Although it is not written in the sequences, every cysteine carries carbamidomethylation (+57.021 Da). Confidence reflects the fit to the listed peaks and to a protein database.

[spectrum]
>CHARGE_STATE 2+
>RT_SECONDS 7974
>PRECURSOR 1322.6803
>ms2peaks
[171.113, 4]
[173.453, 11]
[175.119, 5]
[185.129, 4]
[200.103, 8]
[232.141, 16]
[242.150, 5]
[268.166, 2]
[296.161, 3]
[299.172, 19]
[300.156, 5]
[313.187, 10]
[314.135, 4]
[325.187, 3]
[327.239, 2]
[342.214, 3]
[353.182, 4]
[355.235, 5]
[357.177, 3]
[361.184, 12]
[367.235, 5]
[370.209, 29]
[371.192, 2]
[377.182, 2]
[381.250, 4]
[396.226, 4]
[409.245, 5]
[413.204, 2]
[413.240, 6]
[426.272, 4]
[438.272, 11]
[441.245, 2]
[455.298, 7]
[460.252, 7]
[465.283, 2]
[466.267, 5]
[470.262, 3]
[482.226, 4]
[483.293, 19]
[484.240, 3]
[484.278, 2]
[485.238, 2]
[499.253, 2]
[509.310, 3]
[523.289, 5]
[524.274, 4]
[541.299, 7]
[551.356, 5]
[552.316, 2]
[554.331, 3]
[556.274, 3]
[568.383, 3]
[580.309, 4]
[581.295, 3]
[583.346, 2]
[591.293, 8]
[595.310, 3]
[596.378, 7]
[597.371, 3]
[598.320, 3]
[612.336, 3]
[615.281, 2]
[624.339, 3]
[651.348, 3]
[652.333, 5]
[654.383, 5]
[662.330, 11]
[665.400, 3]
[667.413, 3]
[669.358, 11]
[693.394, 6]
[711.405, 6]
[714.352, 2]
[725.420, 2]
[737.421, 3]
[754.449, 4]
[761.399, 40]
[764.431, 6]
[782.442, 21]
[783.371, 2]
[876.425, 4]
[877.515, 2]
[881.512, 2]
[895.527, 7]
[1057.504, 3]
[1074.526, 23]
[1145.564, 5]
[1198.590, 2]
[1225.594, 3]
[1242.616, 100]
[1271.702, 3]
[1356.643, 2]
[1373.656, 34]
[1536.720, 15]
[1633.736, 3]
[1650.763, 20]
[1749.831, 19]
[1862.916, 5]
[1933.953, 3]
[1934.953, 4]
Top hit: GIQALLDAIVNYMPAPTDVAMVEGR
ID confidence: 0.99
Competing matches: none close
Modified residues: none
Formula: C116H190N30O36S2
Calculated monoisotopic mass: 2643.3400 Da
Mass error: +2.3 ppm
Share of listed intensity explained: 77%
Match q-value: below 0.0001
Taxon: Fusobacterium nucleatum
Observed mass: 2643.346 Da
Annotated peaks: 175.119 [y1 +R]; 232.141 [y2 +G]; 361.184 [y3 +E]; 460.252 [y4 +V]; 591.293 [y5 +M]; 662.330 [y6 +A]; 761.399 [y7 +V]; 876.425 [y8 +D]; 1074.526 [y10 +PT]; 1145.564 [y11 +A]; 1242.616 [y12 +P]; 1373.656 [y13 +M]; 1536.720 [y14 +Y]; 1650.763 [y15 +N]; 1749.831 [y16 +V]; 1862.916 [y17 +I]; 1933.953 [y18 +A]; 171.113 [b2 +GI]; 299.172 [b3 +Q]; 370.209 [b4 +A]; 483.293 [b5 +L]; 596.378 [b6 +L]; 711.405 [b7 +D]; 782.442 [b8 +A]; 895.527 [b9 +I]; 1271.702 [b12 +VNY]; 1057.504 [y10-NH3]; 1225.594 [y12-NH3]; 1633.736 [y15-NH3]; 353.182 [b4-NH3]; 465.283 [b5-H2O]; 466.267 [b5-NH3]; 693.394 [b7-H2O]; 764.431 [b8-H2O]; 877.515 [b9-H2O]; 342.214 [a4]; 455.298 [a5]; 568.383 [a6]; 754.449 [a8]; 185.129 [internal AL]; 200.103 [internal QA]; 242.150 [internal IQ]; 300.156 [internal LDA]; 313.187 [internal IQA]; 314.135 [internal PTD]; 377.182 [internal VNY]; 413.204 [internal PTDV]; 413.240 [internal ALLD]; 426.272 [internal IQAL]; 482.226 [internal PAPTD]; 484.240 [internal PTDVA]; 581.295 [internal PAPTDV]; 615.281 [internal PTDVAM]; 1934.953 [y18 iso1]

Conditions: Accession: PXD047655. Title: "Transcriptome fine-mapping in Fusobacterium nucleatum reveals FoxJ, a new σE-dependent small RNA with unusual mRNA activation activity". Sample origin: Fusobacterium nucleatum subsp. nucleatum ATCC 23726. The sample: strain: ATCC 23726; material: cells; genome: NZ_CP028109.1. The proteins had been digested by trypsin. Instrument: Orbitrap Fusion (fragmentation by HCD).